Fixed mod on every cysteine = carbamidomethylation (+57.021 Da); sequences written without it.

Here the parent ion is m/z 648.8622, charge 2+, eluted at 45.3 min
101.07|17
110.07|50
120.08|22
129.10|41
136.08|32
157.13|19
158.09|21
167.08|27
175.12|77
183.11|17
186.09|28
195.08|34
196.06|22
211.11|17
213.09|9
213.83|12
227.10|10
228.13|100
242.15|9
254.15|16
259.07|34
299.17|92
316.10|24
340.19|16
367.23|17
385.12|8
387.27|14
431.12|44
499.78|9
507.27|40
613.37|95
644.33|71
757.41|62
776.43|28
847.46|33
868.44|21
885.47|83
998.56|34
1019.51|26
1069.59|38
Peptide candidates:
#1 INALQLHNAFR (0.99)
Mods: none; Elemental formula: C58H93N19O15; Precursor mass error: -0.0 ppm; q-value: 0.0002; From protein: Phosphoenolpyruvate carboxylase (SAMN04488557_3110, A0A1I7NRU6); Location: 362-372; Measured neutral mass: 1295.710 Da; Order not shown by the fragments: I1-N2, N8-F10
Assignments:
101.07 Q immonium
110.07 H immonium
120.08 F immonium
158.09 y1-NH3
175.12 y1
186.09 internal NA
211.11 b2-NH3
228.13 b2
242.15 internal LQ
299.17 b3
499.78 y8++
507.27 y4
644.33 y5
757.41 y6
868.44 y7-NH3
885.47 y7
998.56 y8
1069.59 y9

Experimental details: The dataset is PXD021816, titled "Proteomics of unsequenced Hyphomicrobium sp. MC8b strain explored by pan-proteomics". Organism(s): Hyphomicrobium sp. MC8b. Conditions of this sample: strain: MC8b; material: cells; medium: mineral minimal medium; time: exponential phase; genome: PRJEB40967. Enzymatic digestion was performed using trypsin. The measurements were made on Q Exactive HF.